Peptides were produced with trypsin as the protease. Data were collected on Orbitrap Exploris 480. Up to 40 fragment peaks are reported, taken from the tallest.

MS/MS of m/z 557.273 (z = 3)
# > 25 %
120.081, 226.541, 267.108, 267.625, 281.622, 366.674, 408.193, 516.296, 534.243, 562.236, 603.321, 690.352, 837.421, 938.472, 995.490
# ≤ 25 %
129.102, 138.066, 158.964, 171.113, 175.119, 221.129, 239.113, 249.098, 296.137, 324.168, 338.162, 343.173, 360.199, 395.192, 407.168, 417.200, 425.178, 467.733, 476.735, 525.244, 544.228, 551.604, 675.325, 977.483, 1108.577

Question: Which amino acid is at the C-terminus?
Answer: R (arginine).

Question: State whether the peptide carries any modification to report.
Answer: No, none to report.

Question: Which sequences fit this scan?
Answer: HETGHIGTFSSGVANR 0.99

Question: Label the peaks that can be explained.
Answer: y1 (175.119), y3 (360.199), y6 (603.321), y7 (690.352), y8 (837.421), y9 (938.472), y10 (995.490), y11 (1108.577), b2 (267.108), b4 (425.178), b5 (562.236), b5 2+ (281.622), b6 (675.325), b6 2+ (338.162), b7 2+ (366.674), b8 2+ (417.200), b10 2+ (534.243), y3-NH3 (343.173), y10-H2O (977.483), b2-H2O (249.098), b4-H2O (407.168), b5-H2O (544.228), b8-H2O 2+ (408.193), b10-H2O 2+ (525.244), a2 (239.113), int(IG) (171.113), int(TGH) (296.137), imm F (120.081)

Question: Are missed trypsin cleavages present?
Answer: None.